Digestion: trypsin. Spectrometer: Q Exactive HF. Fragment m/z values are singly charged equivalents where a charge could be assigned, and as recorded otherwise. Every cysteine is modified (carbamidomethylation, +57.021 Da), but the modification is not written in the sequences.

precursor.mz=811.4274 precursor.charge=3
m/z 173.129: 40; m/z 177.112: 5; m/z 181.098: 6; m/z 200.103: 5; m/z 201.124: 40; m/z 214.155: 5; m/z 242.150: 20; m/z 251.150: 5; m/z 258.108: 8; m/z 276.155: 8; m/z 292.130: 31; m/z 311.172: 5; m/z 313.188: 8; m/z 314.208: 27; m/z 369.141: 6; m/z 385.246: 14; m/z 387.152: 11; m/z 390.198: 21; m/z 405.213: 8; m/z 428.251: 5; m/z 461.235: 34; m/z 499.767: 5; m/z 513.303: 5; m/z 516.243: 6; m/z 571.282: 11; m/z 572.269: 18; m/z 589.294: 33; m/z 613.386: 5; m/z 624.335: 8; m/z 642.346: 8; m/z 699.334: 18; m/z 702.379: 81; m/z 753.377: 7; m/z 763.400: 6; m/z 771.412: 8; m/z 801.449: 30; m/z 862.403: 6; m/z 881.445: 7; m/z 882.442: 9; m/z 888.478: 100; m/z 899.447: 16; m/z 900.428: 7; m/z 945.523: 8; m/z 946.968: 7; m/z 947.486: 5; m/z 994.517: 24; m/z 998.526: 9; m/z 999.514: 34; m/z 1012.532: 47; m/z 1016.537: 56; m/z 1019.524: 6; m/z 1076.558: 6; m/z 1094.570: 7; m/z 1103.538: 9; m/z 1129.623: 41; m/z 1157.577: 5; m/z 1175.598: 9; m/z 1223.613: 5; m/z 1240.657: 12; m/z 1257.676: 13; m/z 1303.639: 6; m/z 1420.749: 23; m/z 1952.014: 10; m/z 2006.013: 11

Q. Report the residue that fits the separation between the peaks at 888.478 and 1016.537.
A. It works out to 128.059, which fits glutamine (Q) (residue mass 128.059).

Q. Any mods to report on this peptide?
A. The answer is no.

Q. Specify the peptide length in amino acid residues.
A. Residue count: 21.

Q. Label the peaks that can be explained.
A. 888.478 y8 | 702.379 y6 | 1016.537 y9 | 1012.532 b9 | 1129.623 y10 | 201.124 b2 | 173.129 a2 | 461.235 y4 | 999.514 y9-NH3 | 589.294 y5 | 292.130 YQ internal | 801.449 y7 | 314.208 b3 | 994.517 b9-H2O | 1420.749 y12 | 390.198 y3 | 242.150 QI internal | 572.269 y5-NH3 | 899.447 b8 | 385.246 b4 | 1257.676 y11 | 1240.657 y11-NH3 | 387.152 QEE internal | 571.282 y5-H2O | 998.526 y9-H2O | 1175.598 b10 | 642.346 b6 | 258.108 QE internal | 276.155 y2 | 313.188 LAQ internal | 405.213 QIY internal | 624.335 b6-H2O | 753.377 b7-H2O | 881.445 b8-H2O | 369.141 QEE-H2O internal | 214.155 QI-CO internal | 513.303 b5 | 200.103 AQ internal | 499.767 y9-H2O++ | 1157.577 b10-H2O | 428.251 LQSV internal

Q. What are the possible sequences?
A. SILAQEEQIYQLQSVLQANEK, probability 0.99

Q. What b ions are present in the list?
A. b2, b3, b4, b5, b6, b8, b9 and b10.

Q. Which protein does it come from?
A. Fgg protein (fgg, Q7ZVG7), residues 119 to 139.